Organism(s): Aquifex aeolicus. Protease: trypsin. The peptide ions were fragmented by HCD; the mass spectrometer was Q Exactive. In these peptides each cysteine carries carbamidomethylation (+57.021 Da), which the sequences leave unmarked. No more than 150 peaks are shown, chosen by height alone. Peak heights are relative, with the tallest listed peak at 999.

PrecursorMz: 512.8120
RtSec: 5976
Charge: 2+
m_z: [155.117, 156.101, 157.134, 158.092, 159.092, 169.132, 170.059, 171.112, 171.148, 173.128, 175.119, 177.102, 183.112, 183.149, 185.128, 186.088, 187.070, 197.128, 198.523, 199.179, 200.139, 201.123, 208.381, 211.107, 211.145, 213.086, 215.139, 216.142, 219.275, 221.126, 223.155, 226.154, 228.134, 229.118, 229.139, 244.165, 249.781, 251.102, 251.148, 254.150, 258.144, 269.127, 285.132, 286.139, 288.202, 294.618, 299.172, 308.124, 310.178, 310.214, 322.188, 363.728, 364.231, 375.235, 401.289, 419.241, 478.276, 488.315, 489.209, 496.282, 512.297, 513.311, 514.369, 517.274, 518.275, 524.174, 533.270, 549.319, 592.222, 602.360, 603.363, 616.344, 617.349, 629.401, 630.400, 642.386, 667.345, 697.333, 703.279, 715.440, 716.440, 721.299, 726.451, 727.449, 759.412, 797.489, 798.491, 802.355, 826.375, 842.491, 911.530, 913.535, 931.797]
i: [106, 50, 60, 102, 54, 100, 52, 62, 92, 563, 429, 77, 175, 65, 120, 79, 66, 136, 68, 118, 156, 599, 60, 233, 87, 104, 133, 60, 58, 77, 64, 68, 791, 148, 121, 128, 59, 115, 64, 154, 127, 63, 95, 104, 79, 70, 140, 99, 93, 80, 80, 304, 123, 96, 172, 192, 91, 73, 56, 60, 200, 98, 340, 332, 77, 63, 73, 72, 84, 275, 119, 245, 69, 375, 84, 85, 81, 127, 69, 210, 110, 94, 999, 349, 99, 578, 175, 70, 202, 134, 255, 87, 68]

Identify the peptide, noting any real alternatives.
LNAPDIIIR 0.99

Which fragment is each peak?
y6 = 726.451, b2 = 228.134, y7 = 797.489, y1 = 175.119, y5 = 629.401, y6 isotope = 727.449, y6^2+ = 363.728, y8 = 911.530, b2-17 = 211.107, y7 isotope = 798.491, y3 = 401.289, a2 = 200.139, b3 = 299.172, y6^2+ isotope = 364.231, b2 isotope = 229.139, y1-17 = 158.092, y5 isotope = 630.400, y2 = 288.202

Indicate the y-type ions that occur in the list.
y1, y2, y3, y5, y6, y7 and y8.

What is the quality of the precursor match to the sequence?
The calculated m/z equals 512.8111; accordingly, the error equals +1.7 ppm.

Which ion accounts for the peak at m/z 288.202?
The peak at m/z 288.202 is assigned to y2, which represents the last 2 residues (IR), charge 1+.